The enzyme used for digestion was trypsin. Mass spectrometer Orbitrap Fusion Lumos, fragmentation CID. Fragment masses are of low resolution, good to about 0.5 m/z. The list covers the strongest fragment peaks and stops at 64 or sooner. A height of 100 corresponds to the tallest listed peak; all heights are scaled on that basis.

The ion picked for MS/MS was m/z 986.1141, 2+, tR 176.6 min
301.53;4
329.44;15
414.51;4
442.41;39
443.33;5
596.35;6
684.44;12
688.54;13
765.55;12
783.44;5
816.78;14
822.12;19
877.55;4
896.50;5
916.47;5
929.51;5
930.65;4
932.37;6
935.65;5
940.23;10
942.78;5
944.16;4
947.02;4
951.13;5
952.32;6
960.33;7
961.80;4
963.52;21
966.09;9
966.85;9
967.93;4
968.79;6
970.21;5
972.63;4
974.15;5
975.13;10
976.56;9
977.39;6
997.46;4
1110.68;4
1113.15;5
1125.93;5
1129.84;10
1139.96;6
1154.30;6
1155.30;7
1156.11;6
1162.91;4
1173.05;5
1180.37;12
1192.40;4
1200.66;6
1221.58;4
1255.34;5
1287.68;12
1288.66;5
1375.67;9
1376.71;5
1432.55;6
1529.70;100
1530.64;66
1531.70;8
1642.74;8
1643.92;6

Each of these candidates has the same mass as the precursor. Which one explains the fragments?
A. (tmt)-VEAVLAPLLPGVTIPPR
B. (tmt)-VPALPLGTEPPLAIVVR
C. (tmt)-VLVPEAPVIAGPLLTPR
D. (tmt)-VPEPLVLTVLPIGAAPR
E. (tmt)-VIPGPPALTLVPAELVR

E, namely (tmt)-VIPGPPALTLVPAELVR.

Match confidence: 99%
Matched peaks:
- 442.41: b2
- 443.33: b2+i
- 596.35: b4
- 684.44: y6
- 688.54: y13^2
- 765.55: y15^2
- 783.44: y7
- 822.12: y16^2
- 896.50: y8
- 997.46: y9
- 1110.68: y10
- 1287.68: b11
- 1288.66: b11+i
- 1375.67: y13
- 1376.71: y13+i
- 1529.70: y15
- 1530.64: y15+i
- 1642.74: y16
- 1643.92: y16+i